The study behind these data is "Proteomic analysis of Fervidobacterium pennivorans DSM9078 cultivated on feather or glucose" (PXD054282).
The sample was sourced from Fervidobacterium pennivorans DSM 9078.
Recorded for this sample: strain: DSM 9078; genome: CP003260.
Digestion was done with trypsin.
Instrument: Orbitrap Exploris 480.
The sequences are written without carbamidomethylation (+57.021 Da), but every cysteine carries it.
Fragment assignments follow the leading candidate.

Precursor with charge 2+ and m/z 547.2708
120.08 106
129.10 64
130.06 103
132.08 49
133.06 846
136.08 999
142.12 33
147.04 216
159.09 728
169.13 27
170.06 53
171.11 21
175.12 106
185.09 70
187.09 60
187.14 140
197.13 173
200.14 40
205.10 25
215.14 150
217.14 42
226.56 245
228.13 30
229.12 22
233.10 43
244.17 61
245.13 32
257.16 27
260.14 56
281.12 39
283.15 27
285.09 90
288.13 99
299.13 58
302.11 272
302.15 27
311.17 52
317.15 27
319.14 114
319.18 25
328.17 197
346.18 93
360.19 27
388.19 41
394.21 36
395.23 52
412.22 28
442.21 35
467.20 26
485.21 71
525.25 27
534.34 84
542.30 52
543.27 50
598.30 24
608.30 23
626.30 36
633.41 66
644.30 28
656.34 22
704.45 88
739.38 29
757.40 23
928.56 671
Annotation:
- y1, 133.06
- Imm-W, 159.09
- a2, 187.14
- b2-H2O, 197.13
- b2, 215.14
- int LGG, 228.13
- y2-NH3, 302.11
- int MLG, 302.15
- int GGTT, 317.15
- y2, 319.14
- b3-H2O, 328.17
- b3, 346.18
- b7-H2O, 656.34
- b8-H2O, 757.40
Possible sequences:
1. ITMLGGTTWN - 0.60
Precursor neutral mass: 1092.527 Da